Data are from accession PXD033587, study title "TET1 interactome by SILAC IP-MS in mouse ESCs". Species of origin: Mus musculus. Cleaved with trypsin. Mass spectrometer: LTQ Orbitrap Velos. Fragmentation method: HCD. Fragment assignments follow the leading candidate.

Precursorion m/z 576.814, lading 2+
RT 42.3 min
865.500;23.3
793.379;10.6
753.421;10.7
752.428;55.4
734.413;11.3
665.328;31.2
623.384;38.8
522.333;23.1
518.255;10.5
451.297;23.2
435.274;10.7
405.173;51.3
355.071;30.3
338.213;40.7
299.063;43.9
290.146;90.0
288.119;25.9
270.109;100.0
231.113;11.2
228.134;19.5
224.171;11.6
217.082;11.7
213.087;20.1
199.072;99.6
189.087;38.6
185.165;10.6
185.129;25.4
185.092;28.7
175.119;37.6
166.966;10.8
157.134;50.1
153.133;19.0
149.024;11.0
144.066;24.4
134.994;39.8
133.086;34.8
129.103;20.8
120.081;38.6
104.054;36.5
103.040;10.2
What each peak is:
153.133  y1
224.171  y2
338.213  y3
451.297  y4
522.333  y5
623.384  y6
752.428  y7
865.500  y8
217.082  b2
288.119  b3
734.413  y7-H2O
199.072  b2-H2O
270.109  b3-H2O
189.087  a2
157.134  internal AL-CO
185.129  internal AL
228.134  internal LN
Potential peptides:
#1 DTALETALNAK[Label:13C(6)] (confidence 99%)
Mods: a heavy SILAC label on K11; Molecular formula: C42[13C]6H83N13O19; Share of listed intensity explained: 50%; Backbone bonds with an ion: 9 of 10; Organism: Mus musculus; Observed mass: 1151.613 Da